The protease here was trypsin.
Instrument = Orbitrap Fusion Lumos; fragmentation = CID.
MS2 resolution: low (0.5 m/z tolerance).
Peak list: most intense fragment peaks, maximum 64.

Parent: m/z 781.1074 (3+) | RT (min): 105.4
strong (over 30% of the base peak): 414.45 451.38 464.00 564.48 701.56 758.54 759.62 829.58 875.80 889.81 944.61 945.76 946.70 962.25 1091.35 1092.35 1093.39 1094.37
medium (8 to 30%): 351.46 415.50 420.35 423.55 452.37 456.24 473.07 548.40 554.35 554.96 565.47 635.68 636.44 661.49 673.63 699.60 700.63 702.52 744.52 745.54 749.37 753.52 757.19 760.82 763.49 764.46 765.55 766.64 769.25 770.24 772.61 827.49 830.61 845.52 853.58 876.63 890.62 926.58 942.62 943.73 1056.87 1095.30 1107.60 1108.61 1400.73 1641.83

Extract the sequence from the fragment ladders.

Since the precursor at m/z 781.1074 has charge 3+, its neutral mass is 2340.300 Da.

The y-ion series, read from the C-terminus, with a start of 19.018 (water plus a proton):
y1 451.38: +432.36 = K(+304.21)
y2 564.48: +113.10 = L/I
y3 701.56: +137.08 = H
y4 758.54: +56.98 = G
y5 829.58: +71.04 = A
y6 942.62: +113.04 = L/I
Between the last y ion and the whole peptide (MH+): 1398.69 = a gap that this step does not resolve

Take a proton (1.007) as the start and read the b series from the N-terminus:
b1 420.35: +419.34 = D with the terminal +304.21
b? 548.40: +128.05 = a gap (could be Q, or A + G, in either order)
b? 744.52: +196.12 = a gap (could be P + V, in either order)
b? 845.52: +101.00 = T
b? 944.61: +99.09 = V
b? 1107.60: +162.99 = Y

Between the cleavages of b 1107.60 and y 942.62, by the precursor mass: 292.09 = a gap (could be E + Y, in either order)

Result: (+304.21)-D[128.05][196.12]TVY[292.09]LAGHLK(+304.21), incomplete where a mass is shown. Any L could be I.

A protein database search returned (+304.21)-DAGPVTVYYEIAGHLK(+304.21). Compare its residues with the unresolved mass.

AG weighs 128.059, for the gap of 128.05.
PV weighs 196.121, for the gap of 196.12.
YE weighs 292.106, for the gap of 292.09.
Peptide mass: 2340.297 Da (calculated).

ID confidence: confident, 99%
Ion assignments: 451.38 is y1; 758.54 is y4; 564.48 is y2; 889.81 is b14++; 944.61 is b7; 829.58 is y5; 701.56 is y3; 548.40 is b3; 565.47 is y2 13C; 830.61 is y5 13C; 452.37 is y1 13C; 744.52 is b5; 1107.60 is b8; 827.49 is b6-H2O; 554.35 is b8++; 351.46 is y3++; 942.62 is y6; 420.35 is b1; 702.52 is y3 13C; 757.19 is b11++; 700.63 is b10++; 699.60 is y9++; 749.37 is y10++; 845.52 is b6